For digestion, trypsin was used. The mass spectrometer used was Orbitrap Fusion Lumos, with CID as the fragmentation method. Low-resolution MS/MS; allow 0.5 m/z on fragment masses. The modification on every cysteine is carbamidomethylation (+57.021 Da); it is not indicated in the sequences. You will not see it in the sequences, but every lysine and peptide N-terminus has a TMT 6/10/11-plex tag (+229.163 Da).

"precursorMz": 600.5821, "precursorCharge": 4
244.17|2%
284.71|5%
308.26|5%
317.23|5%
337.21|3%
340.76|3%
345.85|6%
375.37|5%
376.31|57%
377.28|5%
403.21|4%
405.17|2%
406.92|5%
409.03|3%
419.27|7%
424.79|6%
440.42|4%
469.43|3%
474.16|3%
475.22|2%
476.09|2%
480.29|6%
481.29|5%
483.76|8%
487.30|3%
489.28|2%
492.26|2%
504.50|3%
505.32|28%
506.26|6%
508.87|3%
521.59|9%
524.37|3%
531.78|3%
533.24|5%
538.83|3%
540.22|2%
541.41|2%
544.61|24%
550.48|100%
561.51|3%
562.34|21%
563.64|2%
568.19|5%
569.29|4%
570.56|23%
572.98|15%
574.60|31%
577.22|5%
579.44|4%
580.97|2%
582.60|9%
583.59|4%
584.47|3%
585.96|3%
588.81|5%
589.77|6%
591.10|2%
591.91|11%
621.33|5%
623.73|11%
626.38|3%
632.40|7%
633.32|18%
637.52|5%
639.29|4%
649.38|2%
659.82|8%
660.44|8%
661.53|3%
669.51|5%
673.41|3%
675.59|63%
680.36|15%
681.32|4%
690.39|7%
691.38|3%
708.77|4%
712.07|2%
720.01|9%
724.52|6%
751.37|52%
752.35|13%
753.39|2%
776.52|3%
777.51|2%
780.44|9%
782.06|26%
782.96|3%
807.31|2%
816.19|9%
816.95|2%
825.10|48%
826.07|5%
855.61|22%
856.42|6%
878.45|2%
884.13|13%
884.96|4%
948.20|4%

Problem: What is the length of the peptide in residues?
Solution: The peptide is 15 residues long.

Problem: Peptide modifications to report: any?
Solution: None.

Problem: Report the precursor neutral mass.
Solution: From (m/z − 1.00728) × 4 we get 2398.299 Da.

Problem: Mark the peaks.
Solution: y1 +K at 376.31, y2 +E at 505.32, y3 +Q at 633.32, y4 +G at 690.39, y8 2+ at 720.01, y10 2+ +PI at 825.10, y10 3+ at 550.48, b1 +S at 317.23, b3 +TD at 533.24, b4 +F at 680.36, b5 +A at 751.37, b8 2+ +PIK at 659.82, b10 2+ +ED at 782.06, b11 2+ +F at 855.61, b12 2+ +G at 884.13, y10-H2O 2+ at 816.19, y1 isotope at 377.28, y2 isotope at 506.26, b4 isotope at 681.32, y4 isotope at 691.38, b5 isotope at 752.35

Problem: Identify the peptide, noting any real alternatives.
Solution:
#1 STDFAPIKEDFGQEK | very strong

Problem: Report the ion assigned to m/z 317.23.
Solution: m/z 317.23 is identified as b1, representing the first residue (S), charge 1+.

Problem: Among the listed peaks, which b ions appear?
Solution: b1, b3, b4, b5, b8, b10, b11 and b12.

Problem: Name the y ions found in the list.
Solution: y1, y2, y3, y4, y8 and y10.